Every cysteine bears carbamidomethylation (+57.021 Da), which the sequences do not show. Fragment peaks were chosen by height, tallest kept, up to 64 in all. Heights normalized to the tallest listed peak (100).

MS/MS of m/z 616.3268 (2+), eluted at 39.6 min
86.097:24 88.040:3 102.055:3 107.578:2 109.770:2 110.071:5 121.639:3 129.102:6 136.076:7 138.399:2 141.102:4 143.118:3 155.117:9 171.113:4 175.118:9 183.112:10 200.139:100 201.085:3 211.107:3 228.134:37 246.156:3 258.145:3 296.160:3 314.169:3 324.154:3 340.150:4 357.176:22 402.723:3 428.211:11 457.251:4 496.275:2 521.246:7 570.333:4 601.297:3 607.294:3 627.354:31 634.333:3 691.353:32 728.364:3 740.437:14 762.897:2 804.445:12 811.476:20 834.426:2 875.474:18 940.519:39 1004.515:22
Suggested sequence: NIEALGIM[+15.9949]QAR - high
Mods: oxidation on M8; Elemental formula: C51H90N16O17S; Calculated monoisotopic mass: 1230.6391 Da; Bonds covered: 8 of 10; Protein match: linoleate 8R-lipoxygenase (ASPBRDRAFT_127895, A0A1L9UH05); Protein positions: 472-482; Organism: Aspergillus brasiliensis; Neutral mass: 1230.639 Da
Assignments:
y1 +R	175.12
y2 +A	246.16
y4 +M[+15.9949]Q	521.25
y5 +I	634.33
y6 +G	691.35
y7 +L	804.45
y7(2+)	402.72
y8 +A	875.47
y9 +E	1004.52
b2 +NI	228.13
b3 +E	357.18
b4 +A	428.21
y4-CH4SO	457.25
y5-CH4SO	570.33
y6-CH4SO	627.35
y7-CH4SO	740.44
y8-CH4SO	811.48
y9-CH4SO	940.52
b2-NH3	211.11
b3-NH3	340.15
a2	200.14
int. LG-CO	143.12
int. LG	171.11
int. EA	201.09
int. IEA-H2O	296.16
int. IEA	314.17
imm(L/I)	86.10
imm(E)	102.06

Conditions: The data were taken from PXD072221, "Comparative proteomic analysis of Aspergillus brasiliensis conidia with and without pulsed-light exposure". The sample originates from Aspergillus brasiliensis CBS 101740. Recorded for this sample: strain: CBS 101740; material: conidia; treatment: untreated control; dose: 0 J/cm2. The sample was digested using trypsin. Instrument for these spectra: Q Exactive HF.